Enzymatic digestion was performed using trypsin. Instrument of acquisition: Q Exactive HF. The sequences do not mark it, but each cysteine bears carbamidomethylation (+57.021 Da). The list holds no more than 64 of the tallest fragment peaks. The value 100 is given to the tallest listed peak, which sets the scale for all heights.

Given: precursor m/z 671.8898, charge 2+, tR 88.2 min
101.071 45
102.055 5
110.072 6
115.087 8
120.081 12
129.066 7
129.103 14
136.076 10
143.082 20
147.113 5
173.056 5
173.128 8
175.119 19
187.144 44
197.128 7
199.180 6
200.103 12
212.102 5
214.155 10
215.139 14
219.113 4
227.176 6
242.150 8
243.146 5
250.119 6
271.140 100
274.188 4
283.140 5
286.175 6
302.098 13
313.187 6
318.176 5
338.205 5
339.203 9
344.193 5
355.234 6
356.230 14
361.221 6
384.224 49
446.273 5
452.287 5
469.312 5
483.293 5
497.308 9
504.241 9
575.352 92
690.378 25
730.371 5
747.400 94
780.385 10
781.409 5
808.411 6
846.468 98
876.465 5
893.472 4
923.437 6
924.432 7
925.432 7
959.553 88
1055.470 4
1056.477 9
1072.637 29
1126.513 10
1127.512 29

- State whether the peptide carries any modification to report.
  Yes, it bears deamidation on N8.

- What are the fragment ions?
  175.119 (y(1)); 274.188 (y(2)); 361.221 (y(3)); 575.352 (y(5)); 690.378 (y(6)); 747.400 (y(7)); 846.468 (y(8)); 959.553 (y(9)); 1072.637 (y(10)); 143.082 (b(2)); 271.140 (b(3)); 384.224 (b(4)); 497.308 (b(5)); 344.193 (y(3)-NH3); 730.371 (y(7)-NH3); 115.087 (a(2)); 243.146 (a(3)); 356.230 (a(4)); 469.312 (a(5)); 173.056 (int. GN(deam)); 187.144 (int. TI-CO); 197.128 (int. TI-H2O); 199.180 (int. II-CO); 200.103 (int. AQ); 214.155 (int. QI-CO); 215.139 (int. TI); 227.176 (int. II); 242.150 (int. QI); 313.187 (int. AQI); 355.234 (int. QII); 101.071 (imm(Q))

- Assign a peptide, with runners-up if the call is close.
  - AAQIIVGN(deam)TISVR (confidence 0.99)

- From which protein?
  Flagellar protein FliL (fliL, A0AAI8MMR6), residues 70 to 82.